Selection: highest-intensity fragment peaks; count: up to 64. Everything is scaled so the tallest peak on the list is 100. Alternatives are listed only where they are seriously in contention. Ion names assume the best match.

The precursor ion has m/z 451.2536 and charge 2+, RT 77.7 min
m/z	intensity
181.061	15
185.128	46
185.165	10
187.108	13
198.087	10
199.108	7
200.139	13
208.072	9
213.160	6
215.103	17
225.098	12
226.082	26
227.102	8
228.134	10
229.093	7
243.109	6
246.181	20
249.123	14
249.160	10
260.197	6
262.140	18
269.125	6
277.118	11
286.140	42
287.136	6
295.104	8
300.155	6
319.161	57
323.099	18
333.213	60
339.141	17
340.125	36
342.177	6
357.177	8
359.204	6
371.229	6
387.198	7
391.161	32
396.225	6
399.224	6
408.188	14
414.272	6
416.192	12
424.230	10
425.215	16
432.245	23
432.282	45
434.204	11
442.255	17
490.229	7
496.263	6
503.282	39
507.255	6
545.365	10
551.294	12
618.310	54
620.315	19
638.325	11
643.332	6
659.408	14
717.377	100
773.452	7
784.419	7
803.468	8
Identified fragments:
185.128	b2
262.140	y2
286.140	internal-VDA
300.155	internal-DAL
319.161	y3
357.177	internal-DALG
371.229	a4
399.224	b4
432.245	y4
503.282	y5
618.310	y6
717.377	y7
Best match: AIVDALGDK (confidence 99%)
PTMs: none | Formula: C39H68N10O14 | Source protein: Imidazoleglycerol-phosphate dehydratase (hisB, Q8KEF4) | Position in protein: 79-87 | Protein's organism: Chlorobaculum tepidum | Observed mass: 900.493 Da | Order not fixed by the main ion series: A1-I2, D8-K9

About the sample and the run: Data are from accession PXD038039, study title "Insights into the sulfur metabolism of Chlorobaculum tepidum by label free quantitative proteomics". Species: Chlorobaculum tepidum TLS. Peptides were generated by digestion with trypsin. How were the ions fragmented? By HCD.